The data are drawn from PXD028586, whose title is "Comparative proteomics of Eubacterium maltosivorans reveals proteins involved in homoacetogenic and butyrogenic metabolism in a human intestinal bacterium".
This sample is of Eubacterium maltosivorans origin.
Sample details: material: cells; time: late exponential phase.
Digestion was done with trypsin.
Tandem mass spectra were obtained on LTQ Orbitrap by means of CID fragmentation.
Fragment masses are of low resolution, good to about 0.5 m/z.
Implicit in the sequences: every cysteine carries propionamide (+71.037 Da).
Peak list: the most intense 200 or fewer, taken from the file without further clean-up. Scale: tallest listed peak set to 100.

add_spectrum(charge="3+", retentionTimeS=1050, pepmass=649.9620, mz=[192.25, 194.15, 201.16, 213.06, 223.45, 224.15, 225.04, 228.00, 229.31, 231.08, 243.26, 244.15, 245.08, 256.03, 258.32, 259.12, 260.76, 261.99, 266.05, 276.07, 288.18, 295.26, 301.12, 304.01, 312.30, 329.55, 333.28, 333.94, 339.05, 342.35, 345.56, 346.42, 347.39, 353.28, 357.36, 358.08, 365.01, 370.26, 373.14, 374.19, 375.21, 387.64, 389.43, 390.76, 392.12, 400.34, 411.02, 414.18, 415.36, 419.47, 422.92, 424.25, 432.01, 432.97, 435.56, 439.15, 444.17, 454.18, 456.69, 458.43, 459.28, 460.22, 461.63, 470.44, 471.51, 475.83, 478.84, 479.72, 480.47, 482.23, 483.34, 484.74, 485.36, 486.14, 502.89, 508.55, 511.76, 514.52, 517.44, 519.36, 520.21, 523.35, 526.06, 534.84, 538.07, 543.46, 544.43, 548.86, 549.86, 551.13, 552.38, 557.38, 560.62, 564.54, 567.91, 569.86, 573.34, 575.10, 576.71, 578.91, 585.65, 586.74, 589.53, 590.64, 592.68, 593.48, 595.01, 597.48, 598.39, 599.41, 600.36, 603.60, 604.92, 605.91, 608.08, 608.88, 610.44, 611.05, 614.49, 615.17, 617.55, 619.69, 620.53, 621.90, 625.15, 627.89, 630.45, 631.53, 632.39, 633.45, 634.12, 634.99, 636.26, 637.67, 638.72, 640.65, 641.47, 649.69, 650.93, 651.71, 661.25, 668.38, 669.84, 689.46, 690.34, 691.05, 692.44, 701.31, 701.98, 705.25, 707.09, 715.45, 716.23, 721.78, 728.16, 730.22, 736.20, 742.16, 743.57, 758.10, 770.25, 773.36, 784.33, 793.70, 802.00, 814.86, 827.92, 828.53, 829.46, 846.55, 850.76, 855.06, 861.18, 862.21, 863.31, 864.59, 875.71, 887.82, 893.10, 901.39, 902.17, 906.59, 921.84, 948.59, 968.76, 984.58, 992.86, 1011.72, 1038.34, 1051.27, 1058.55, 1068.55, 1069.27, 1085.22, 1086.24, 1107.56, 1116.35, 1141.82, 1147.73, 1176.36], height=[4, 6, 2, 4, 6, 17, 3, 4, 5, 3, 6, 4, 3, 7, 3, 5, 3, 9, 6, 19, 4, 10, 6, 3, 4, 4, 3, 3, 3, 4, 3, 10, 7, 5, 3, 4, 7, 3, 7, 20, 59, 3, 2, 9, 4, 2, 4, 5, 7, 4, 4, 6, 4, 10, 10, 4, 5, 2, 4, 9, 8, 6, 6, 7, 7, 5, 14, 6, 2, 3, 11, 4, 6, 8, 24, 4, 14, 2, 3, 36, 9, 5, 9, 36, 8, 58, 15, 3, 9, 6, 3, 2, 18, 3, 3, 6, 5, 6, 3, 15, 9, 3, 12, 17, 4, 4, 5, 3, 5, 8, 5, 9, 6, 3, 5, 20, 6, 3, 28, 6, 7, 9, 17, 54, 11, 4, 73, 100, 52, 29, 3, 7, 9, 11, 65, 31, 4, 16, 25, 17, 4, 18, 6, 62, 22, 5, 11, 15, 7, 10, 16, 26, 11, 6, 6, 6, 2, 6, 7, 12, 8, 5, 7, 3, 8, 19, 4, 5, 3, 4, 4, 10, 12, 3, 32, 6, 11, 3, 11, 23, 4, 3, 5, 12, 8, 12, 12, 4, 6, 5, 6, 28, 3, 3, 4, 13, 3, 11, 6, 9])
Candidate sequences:
#1 FKAHDENNECGIGDTVK | 90%
Modifications: only the fixed ones | Elemental formula: C81H126N24O30S | Intensity explained: 20% | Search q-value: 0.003 | Organism: Eubacterium maltosivorans | Residues the ladder does not order: F1-K2, A3-D5, E6-N8, G11-I12, G13-K17
Peak annotations: 519.36 = y5+; 689.46 = y7+ +GI; 863.31 = y8+ +C; 276.07 = b2+ +FK; 599.41 = b5+ +AHD; 478.84 = b8++ +ENN; 543.46 = b9++ +E; 630.45 = b10++ +C; 715.45 = b12++ +GI; 534.84 = y14+++ or b14+++; 901.39 = b16++ or y16++; 520.21 = y5+ M+1; 690.34 = y7+ M+1